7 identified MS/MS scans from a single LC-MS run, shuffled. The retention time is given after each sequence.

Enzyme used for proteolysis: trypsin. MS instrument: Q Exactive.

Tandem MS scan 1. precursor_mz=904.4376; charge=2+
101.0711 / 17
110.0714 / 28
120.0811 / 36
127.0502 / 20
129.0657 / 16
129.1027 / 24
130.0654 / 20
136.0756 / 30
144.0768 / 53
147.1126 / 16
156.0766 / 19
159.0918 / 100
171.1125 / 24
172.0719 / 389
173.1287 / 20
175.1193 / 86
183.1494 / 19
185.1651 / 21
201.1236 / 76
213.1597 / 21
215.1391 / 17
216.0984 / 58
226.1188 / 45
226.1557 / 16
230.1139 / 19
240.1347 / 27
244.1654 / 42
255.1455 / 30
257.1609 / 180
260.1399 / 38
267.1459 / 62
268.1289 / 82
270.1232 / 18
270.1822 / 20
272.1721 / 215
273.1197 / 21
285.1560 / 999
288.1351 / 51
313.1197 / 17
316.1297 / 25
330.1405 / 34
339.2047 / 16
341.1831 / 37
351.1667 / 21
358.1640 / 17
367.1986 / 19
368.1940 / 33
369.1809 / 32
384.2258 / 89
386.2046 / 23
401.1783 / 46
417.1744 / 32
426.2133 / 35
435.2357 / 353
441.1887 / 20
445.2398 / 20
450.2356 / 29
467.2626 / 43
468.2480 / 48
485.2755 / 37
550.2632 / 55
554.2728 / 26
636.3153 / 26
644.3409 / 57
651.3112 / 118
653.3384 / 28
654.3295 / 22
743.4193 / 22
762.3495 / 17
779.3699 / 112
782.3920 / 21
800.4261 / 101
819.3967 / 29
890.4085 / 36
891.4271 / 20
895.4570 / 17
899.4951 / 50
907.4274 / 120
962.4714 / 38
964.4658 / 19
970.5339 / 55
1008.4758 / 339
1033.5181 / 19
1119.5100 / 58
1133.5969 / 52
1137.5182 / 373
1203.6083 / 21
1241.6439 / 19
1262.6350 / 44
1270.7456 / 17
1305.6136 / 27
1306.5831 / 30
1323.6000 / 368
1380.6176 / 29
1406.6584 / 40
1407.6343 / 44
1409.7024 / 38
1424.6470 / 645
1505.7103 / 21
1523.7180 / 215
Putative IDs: {"NGLVTWETQQTDYPR": "near certain"}
Labelled peaks: imm Q (101.0711), imm Y (136.0756), a2 (144.0768), imm W (159.0918), int GL (171.1125), b2 (172.0719), int VT-CO (173.1287), y1 (175.1193), int LV-CO (185.1651), int VT (201.1236), int LV (213.1597), int TQ (230.1139), y2-NH3 (255.1455), a3 (257.1609), int TW-CO (260.1399), b3-H2O (267.1459), b3-NH3 (268.1289), int TW-H2O (270.1232), int GLV (270.1822), y2 (272.1721), b3 (285.1560), int TW (288.1351), int WE (316.1297), b4-NH3 (367.1986), b4 (384.2258), int TWE (417.1744), y3 (435.2357), b5-H2O (467.2626), b5-NH3 (468.2480), b5 (485.2755), y4 (550.2632), y5 (651.3112), b6-H2O (653.3384), b6-NH3 (654.3295), y6 (779.3699), b7-H2O (782.3920), y7-NH3 (890.4085), y7 (907.4274), y8 (1008.4758), y9-H2O (1119.5100), y9 (1137.5182), y10-NH3 (1306.5831), y10 (1323.6000), y11 (1424.6470), y12-H2O (1505.7103), y12 (1523.7180)
Elution time: 35.0 minutes

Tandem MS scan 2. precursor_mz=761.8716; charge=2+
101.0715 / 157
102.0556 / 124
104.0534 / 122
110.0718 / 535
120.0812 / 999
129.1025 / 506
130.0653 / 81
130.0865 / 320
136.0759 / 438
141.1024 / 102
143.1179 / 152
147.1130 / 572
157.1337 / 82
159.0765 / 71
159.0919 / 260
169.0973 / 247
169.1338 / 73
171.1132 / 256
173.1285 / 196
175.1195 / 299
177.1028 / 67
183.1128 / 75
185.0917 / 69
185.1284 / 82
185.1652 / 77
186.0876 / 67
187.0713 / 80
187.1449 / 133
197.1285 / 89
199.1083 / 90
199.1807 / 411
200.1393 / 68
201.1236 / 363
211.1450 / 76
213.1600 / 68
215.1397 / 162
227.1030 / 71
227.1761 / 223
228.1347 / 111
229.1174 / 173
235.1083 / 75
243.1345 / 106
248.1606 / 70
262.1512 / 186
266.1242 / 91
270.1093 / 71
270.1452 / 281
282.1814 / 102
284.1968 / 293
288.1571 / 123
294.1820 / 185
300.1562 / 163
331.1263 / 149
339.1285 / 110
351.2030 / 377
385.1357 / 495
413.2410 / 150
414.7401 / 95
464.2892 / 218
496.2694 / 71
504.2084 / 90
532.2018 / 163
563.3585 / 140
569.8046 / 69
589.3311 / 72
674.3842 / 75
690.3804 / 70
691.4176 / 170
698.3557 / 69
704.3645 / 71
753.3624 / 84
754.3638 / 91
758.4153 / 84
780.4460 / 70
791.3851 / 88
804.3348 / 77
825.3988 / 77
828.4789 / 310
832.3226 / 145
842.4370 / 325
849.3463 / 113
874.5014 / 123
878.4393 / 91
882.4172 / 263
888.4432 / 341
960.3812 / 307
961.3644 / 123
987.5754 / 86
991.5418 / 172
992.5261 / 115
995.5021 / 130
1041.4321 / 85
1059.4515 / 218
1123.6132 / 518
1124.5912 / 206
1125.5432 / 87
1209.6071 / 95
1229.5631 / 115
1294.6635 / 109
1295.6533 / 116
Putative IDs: {"[Gln->pyro-Glu]-QSADFYHQVLGFK": "near certain"}
Labelled peaks: imm Q (101.0715), imm H (110.0718), imm F (120.0812), y1-H2O (129.1025), y1-NH3 (130.0865), imm Y (136.0759), y1 (147.1130), b3 (270.1093), y2 (294.1820), y3 (351.2030), b4 (385.1357), y7^2+ (414.7401), y4 (464.2892), y8^2+ (496.2694), a5 (504.2084), b5 (532.2018), y5 (563.3585), y9^2+ (569.8046), y6-NH3 (674.3842), y6 (691.4176), precursor-NH3^2+ (753.3624), a7 (804.3348), y7 (828.4789), b7 (832.3226), b8 (960.3812), y8 (991.5418), b9-H2O (1041.4321), b9 (1059.4515), b11 (1229.5631)
Elution time: 46.5 minutes

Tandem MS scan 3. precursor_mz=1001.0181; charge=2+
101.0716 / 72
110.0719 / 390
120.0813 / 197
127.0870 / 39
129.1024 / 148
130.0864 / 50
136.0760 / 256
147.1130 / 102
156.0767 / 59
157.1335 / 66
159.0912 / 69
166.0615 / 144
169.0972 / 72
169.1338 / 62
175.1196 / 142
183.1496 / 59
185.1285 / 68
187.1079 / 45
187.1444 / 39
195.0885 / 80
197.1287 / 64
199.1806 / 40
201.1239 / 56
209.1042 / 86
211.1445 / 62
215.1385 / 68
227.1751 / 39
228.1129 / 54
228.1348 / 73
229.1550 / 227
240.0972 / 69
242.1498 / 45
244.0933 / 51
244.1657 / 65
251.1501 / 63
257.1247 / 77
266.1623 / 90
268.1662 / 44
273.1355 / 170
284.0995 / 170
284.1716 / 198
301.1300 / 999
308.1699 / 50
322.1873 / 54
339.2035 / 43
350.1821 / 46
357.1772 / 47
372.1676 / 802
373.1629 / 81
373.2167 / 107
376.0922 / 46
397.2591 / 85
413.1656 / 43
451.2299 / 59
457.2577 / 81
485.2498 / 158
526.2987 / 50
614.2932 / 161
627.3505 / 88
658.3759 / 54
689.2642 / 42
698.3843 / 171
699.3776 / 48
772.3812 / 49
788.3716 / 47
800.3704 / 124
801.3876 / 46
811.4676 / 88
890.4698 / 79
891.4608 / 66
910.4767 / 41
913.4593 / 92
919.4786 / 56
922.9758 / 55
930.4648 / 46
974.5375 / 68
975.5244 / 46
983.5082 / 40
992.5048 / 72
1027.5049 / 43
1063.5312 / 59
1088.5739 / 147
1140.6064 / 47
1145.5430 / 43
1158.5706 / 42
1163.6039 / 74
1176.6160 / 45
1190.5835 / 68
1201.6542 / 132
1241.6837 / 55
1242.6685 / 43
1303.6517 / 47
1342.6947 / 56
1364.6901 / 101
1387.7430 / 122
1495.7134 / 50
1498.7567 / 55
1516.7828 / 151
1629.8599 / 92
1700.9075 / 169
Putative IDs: {"YHAIEWLNYIATELHK": "near certain"}
Labelled peaks: imm H (110.0719), y1-H2O (129.1024), y1-NH3 (130.0864), imm Y (136.0760), y1 (147.1130), int AI-CO (157.1335), imm W (159.0912), int AI (185.1285), int HA (209.1042), int LN (228.1348), int LH (251.1501), y2-H2O (266.1623), a2 (273.1355), y2 (284.1716), b2 (301.1300), int HAI (322.1873), b3 (372.1676), y3 (397.2591), int HAIE (451.2299), a4 (457.2577), b4 (485.2498), y4 (526.2987), b5 (614.2932), y5 (627.3505), y6 (698.3843), a6 (772.3812), b6 (800.3704), y7 (811.4676), y15-H2O^2+ (910.4767), b7 (913.4593), y15^2+ (919.4786), y8 (974.5375), precursor-NH3^2+ (992.5048), b8 (1027.5049), y9 (1088.5739), y10 (1201.6542), b10 (1303.6517), y11 (1387.7430), y12-H2O (1498.7567), y12 (1516.7828), y13 (1629.8599), y14 (1700.9075)
Elution time: 53.5 minutes

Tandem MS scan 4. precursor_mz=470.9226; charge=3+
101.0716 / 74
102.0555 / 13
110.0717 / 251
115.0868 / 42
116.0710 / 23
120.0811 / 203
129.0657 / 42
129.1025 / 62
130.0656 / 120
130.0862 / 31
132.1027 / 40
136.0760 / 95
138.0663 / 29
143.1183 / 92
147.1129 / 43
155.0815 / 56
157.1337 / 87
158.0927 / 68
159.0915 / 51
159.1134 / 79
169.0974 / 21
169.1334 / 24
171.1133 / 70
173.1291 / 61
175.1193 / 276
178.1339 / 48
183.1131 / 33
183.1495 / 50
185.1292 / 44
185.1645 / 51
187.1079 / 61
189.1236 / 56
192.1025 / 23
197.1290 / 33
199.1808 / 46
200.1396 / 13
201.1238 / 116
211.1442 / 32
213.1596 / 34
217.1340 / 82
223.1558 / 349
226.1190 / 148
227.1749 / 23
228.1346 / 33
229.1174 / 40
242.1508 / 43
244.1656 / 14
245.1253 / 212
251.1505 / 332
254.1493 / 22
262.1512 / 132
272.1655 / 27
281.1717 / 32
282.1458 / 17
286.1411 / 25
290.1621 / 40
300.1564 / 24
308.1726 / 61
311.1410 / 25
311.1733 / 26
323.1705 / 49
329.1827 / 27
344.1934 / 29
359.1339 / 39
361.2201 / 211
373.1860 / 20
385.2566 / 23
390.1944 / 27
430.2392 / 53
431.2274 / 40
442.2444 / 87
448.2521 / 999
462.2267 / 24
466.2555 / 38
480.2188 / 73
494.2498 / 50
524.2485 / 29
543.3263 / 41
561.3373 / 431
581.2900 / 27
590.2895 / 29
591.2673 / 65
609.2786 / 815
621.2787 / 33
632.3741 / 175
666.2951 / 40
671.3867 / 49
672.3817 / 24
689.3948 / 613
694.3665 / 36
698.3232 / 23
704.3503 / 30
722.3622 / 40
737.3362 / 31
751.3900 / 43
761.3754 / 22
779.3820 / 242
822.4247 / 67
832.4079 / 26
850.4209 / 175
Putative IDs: {"HIGWDIGALSVSR": "near certain"}
Labelled peaks: int GA-CO (101.0716), imm H (110.0717), int GA (129.0657), int IG-CO (143.1183), int AL-CO (157.1337), y1-NH3 (158.0927), imm W (159.0915), int SV-CO (159.1134), int SV-H2O (169.0974), int IG (171.1133), int LS-CO (173.1291), y1 (175.1193), int LS-H2O (183.1131), int AL (185.1292), int SV (187.1079), int LS (201.1238), a2 (223.1558), int DI (229.1174), int IGA (242.1508), y2-NH3 (245.1253), b2 (251.1505), y2 (262.1512), y5-H2O^2+ (272.1655), y5^2+ (281.1717), int DIG (286.1411), b3-H2O (290.1621), b3 (308.1726), int GALS (329.1827), y3-NH3 (344.1934), int GWD (359.1339), y3 (361.2201), b7^2+ (390.1944), y4-H2O (430.2392), y4-NH3 (431.2274), y4 (448.2521), a4 (466.2555), b4 (494.2498), y5-H2O (543.3263), y5 (561.3373), b5-H2O (591.2673), b5 (609.2786), y6 (632.3741), y7-H2O (671.3867), y7 (689.3948), a6 (694.3665), b6-H2O (704.3503), b6 (722.3622), a7 (751.3900), b7-H2O (761.3754), b7 (779.3820), a8 (822.4247), b8-H2O (832.4079), b8 (850.4209)
Elution time: 40.1 minutes

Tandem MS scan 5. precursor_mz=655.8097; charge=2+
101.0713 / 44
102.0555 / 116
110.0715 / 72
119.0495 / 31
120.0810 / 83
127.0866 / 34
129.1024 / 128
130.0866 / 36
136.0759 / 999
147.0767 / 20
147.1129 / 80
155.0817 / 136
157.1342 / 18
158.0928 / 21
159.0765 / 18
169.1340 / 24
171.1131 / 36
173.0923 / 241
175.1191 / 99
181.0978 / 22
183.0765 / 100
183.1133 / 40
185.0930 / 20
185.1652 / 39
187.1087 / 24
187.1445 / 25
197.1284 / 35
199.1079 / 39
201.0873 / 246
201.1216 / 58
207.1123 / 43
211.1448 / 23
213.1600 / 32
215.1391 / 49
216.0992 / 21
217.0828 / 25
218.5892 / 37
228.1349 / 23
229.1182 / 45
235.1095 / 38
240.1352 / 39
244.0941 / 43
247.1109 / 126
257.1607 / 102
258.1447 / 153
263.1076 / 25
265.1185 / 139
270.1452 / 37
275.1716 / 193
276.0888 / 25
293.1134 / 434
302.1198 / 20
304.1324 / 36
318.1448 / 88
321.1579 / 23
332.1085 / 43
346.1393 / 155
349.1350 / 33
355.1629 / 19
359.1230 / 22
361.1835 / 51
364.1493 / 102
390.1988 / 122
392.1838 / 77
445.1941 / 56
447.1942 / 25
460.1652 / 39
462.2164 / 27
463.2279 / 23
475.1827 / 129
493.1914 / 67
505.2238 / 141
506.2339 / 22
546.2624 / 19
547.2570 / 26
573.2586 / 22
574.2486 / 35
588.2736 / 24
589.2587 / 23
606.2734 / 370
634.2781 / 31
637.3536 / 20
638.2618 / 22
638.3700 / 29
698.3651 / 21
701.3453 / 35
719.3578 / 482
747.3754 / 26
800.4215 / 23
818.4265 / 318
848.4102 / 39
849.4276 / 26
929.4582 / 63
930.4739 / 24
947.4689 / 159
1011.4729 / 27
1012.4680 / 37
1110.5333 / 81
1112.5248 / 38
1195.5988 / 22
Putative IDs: {"EAYEVLTDDQK": "near certain"}
Labelled peaks: imm Q (101.0713), a1 (102.0555), y1-H2O (129.1024), y1-NH3 (130.0866), imm Y (136.0759), y1 (147.1129), a2 (173.0923), b2-H2O (183.0765), int VL-CO (185.1652), int LT-CO (187.1445), int LT-H2O (197.1284), b2 (201.0873), int EV-CO (201.1216), int AY-CO (207.1123), int VL (213.1600), int LT (215.1391), int DQ-CO (216.0992), int TD (217.0828), int EV (229.1182), int AY (235.1095), int DQ (244.0941), y2-H2O (257.1607), y2-NH3 (258.1447), int YE-CO (265.1185), y2 (275.1716), int YE (293.1134), int TDD (332.1085), b3-H2O (346.1393), int DDQ (359.1230), b3 (364.1493), y3 (390.1988), int YEV (392.1838), int LTDD (445.1941), int TDDQ (460.1652), b4-H2O (475.1827), b4 (493.1914), y4 (505.2238), y9-NH3^2+ (547.2570), b5-H2O (574.2486), y5 (606.2734), y6-H2O (701.3453), y6 (719.3578), y7-H2O (800.4215), y7 (818.4265), y8-H2O (929.4582), y8 (947.4689), y9 (1110.5333)
Elution time: 25.9 minutes

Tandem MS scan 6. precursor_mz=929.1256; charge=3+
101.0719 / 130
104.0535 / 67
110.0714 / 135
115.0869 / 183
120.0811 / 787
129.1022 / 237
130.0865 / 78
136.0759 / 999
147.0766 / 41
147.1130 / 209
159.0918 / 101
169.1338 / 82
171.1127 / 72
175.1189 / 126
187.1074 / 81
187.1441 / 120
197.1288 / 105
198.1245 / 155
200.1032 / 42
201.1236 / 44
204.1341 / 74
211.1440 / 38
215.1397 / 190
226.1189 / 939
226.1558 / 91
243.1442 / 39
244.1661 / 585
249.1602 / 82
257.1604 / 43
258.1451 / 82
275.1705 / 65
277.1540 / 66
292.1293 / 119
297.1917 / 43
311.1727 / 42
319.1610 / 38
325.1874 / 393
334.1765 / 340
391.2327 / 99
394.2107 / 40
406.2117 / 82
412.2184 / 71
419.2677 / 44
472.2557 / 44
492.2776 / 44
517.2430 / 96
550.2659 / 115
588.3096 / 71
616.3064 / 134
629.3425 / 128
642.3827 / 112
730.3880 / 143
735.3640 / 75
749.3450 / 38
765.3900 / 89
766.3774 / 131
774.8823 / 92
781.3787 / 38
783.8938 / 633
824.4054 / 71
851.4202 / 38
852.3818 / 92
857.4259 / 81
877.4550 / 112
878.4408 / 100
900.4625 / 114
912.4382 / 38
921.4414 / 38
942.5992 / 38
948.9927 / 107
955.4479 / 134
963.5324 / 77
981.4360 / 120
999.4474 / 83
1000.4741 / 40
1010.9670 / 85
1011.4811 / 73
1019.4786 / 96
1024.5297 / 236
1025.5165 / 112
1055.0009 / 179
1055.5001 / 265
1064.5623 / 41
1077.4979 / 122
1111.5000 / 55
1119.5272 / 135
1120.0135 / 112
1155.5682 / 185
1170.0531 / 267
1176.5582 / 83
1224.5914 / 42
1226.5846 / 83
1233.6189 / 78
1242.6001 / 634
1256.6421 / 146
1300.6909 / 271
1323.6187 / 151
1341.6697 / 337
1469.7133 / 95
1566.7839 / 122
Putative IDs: {"LGYLTEAQFDEWVRPEAMVGSMQK": "very likely"}
Labelled peaks: imm Q (101.0719), imm M (104.0535), imm F (120.0811), y1-H2O (129.1022), y1-NH3 (130.0865), imm Y (136.0759), y1 (147.1130), imm W (159.0918), b2 (171.1127), y2-H2O (257.1604), y2-NH3 (258.1451), y2 (275.1705), b3 (334.1765), y3 (406.2117), y5 (550.2659), b7-H2O (730.3880), y14^2+ (824.4054), y8 (851.4202), y16^2+ (955.4479), y17-NH3^2+ (1010.9670), y17^2+ (1019.4786), y18^2+ (1055.0009), y18^2+ isotope (1055.5001), y10 (1077.4979), y19^2+ (1119.5272), y20^2+ (1170.0531), y21^2+ (1226.5846), y11 (1233.6189)
Elution time: 52.1 minutes

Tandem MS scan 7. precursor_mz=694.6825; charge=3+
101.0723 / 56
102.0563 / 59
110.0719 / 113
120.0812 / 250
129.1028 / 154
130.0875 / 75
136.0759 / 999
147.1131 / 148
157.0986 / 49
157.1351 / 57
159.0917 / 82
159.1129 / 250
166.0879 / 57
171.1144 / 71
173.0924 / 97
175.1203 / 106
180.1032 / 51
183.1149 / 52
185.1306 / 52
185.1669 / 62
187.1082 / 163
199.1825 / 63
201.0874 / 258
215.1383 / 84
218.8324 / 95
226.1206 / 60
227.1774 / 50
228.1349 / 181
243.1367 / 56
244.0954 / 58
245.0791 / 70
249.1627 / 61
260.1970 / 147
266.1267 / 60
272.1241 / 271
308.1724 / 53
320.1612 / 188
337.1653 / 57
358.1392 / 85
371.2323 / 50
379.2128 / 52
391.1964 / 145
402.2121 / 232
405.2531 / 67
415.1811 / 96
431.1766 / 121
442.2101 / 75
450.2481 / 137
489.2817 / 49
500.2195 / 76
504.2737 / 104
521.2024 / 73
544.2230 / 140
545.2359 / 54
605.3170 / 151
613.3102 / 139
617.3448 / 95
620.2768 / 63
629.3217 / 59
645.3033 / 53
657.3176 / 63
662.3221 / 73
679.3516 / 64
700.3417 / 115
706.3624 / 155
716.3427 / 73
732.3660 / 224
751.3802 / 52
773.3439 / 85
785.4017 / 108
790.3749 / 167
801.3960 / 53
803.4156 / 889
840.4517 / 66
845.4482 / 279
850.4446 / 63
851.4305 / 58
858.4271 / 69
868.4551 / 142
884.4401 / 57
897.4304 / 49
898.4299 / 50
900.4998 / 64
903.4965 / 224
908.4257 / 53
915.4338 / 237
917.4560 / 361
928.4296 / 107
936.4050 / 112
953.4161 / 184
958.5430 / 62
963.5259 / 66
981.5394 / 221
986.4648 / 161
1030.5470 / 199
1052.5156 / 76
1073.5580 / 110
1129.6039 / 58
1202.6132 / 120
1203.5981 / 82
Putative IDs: {"VGYINDQYVLNPTTDELK": "very likely"}
Labelled peaks: imm Q (101.0723), imm E (102.0563), a2 (129.1028), y1-NH3 (130.0875), imm Y (136.0759), y1 (147.1131), b2 (157.0986), y2 (260.1970), b3 (320.1612), int NDQ (358.1392), y3-H2O (371.2323), int YIN (391.1964), y7^2+ (402.2121), int PTTD (415.1811), y4 (504.2737), int NDQY (521.2024), int PTTDE (544.2230), y5 (605.3170), b6 (662.3221), y6 (706.3624), b7-NH3 (773.3439), y7-H2O (785.4017), b7 (790.3749), y7 (803.4156), y8 (917.4560), b8-NH3 (936.4050), y9 (1030.5470), b9 (1052.5156), y10 (1129.6039)
Elution time: 40.6 minutes